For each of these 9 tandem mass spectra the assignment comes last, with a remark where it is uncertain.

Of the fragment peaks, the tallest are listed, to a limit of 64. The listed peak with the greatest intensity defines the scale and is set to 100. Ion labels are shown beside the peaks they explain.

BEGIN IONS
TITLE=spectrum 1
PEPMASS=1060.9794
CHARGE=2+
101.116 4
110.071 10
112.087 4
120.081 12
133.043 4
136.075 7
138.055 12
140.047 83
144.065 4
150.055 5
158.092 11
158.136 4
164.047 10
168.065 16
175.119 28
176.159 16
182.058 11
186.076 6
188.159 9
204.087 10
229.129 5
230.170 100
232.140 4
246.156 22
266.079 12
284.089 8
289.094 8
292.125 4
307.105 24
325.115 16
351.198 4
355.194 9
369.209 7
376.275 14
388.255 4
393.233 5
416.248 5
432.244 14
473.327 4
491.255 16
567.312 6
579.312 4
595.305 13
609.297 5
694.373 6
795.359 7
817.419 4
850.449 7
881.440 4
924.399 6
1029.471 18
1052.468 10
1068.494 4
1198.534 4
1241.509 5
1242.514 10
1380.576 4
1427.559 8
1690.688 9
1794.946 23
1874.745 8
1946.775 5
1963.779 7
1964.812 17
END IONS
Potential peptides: not identified

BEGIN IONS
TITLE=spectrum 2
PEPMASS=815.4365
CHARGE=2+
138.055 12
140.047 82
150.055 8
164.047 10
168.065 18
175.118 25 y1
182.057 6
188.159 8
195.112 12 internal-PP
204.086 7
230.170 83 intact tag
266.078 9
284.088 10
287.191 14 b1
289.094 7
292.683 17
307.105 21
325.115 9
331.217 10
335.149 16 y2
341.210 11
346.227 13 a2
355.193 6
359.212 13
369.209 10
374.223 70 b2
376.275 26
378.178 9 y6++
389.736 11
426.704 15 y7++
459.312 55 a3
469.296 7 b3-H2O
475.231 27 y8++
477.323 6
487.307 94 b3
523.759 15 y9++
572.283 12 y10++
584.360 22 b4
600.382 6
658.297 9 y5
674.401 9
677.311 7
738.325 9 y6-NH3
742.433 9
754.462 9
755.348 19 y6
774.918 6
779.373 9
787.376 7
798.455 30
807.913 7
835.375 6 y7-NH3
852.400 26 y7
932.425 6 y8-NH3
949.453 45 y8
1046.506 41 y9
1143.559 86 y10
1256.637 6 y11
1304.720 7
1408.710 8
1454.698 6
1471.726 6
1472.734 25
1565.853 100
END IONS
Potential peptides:
- [+229.1629]-GSLPPPPPPPEC[+57.0215]R - near certain

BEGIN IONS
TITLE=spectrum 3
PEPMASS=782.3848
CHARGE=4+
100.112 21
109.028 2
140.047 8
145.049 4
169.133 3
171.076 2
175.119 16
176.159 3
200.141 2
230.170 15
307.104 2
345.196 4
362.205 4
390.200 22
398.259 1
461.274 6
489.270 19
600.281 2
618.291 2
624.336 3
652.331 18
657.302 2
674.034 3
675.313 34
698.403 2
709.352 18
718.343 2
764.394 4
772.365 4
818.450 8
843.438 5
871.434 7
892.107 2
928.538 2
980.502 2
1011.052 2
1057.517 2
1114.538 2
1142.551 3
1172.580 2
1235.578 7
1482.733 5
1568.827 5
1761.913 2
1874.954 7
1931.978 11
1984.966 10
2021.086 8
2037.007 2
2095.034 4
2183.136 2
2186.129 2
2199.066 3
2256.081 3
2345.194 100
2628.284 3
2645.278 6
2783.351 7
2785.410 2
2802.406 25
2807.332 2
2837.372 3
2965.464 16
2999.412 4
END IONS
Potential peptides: unknown

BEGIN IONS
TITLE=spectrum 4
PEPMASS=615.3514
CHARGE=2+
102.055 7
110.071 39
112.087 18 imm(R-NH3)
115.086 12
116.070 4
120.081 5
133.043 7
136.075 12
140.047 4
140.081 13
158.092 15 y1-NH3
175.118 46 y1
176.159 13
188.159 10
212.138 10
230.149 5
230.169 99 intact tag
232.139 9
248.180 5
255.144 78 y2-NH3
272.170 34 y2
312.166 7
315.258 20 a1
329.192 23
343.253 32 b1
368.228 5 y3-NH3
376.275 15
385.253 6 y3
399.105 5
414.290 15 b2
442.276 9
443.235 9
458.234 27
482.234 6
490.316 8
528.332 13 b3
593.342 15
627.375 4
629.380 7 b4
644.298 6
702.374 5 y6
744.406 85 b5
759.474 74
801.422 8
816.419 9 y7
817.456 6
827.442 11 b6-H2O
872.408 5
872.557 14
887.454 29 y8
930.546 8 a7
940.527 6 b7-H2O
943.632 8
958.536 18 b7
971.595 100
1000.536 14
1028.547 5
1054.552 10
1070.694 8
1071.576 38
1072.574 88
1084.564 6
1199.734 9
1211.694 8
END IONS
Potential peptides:
- [+229.1629]-LANTDTLPR - very likely

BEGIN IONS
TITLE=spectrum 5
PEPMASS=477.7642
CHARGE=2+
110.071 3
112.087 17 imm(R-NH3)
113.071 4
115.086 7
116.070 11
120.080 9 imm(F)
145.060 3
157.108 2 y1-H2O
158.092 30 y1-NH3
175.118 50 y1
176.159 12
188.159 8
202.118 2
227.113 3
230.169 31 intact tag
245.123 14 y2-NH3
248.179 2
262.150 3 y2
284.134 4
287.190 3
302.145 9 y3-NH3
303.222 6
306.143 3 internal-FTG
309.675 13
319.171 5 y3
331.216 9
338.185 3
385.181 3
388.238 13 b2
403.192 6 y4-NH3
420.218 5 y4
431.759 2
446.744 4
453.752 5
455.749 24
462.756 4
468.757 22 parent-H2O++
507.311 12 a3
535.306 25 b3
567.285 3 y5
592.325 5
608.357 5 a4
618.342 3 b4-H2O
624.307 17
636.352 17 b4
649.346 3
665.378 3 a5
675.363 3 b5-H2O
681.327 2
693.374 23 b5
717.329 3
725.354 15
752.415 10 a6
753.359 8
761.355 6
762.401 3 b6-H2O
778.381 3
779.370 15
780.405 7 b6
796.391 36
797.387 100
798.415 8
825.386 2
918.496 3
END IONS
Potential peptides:
- [+229.1629]-ASFTGSR - likely

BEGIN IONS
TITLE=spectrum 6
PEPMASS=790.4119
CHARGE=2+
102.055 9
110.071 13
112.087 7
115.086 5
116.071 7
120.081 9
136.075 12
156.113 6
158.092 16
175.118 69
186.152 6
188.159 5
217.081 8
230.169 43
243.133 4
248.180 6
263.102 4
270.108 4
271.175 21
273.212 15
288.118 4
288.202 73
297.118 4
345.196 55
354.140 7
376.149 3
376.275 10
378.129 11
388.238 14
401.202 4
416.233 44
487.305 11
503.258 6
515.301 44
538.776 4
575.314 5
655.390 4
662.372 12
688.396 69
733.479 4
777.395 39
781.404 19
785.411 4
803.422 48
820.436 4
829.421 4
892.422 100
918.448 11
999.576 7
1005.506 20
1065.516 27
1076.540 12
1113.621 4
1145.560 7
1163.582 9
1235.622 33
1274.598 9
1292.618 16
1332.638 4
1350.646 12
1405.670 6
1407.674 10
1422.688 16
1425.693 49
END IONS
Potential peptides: unknown

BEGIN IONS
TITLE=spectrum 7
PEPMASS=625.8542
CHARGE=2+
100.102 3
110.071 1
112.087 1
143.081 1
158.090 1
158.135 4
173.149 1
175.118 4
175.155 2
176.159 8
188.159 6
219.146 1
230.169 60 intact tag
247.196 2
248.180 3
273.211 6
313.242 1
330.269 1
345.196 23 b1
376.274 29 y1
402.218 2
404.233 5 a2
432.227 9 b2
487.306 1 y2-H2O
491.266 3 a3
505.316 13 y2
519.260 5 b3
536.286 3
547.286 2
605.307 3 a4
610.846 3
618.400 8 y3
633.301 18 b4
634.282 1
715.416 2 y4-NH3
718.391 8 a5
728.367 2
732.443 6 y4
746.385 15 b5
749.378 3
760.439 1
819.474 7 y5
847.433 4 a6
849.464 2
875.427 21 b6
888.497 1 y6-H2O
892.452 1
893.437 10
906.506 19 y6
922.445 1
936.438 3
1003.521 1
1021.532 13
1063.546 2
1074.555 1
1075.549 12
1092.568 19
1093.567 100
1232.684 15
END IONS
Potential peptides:
- [+229.1629]-DSSNLEK[+229.1629] - very likely

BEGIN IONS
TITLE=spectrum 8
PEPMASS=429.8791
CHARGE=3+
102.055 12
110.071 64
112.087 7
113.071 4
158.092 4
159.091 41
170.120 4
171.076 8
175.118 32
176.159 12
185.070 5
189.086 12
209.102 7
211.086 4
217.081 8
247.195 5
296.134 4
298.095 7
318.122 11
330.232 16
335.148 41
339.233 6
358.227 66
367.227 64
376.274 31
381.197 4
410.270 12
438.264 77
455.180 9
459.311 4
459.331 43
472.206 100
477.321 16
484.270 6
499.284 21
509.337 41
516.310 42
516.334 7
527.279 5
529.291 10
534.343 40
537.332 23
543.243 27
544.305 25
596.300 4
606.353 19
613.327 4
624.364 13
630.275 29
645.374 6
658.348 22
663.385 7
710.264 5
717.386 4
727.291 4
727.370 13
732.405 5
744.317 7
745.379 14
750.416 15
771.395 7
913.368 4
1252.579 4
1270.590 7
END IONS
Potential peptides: unassigned

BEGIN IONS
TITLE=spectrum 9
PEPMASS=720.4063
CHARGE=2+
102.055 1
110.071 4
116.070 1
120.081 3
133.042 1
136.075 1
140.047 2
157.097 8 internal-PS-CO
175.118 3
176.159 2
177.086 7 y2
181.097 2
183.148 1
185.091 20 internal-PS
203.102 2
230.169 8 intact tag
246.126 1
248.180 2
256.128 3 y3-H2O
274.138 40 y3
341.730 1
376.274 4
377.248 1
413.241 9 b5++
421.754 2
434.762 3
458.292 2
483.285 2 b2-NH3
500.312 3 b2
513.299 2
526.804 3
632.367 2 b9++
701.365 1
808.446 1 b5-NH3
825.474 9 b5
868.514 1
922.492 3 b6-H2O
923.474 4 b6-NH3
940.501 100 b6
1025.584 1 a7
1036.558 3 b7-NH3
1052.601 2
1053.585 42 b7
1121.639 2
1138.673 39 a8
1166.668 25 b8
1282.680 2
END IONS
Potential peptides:
- [+229.1629]-NRPIDDLIPSA - very likely

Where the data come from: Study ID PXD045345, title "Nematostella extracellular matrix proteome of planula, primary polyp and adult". Sampled organism(s): Nematostella vectensis. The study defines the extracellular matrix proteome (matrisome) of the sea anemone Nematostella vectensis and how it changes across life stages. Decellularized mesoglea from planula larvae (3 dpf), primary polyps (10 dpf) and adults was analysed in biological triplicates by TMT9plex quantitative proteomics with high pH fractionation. Proteins were proteolysed with trypsin. Data were collected on Q Exactive.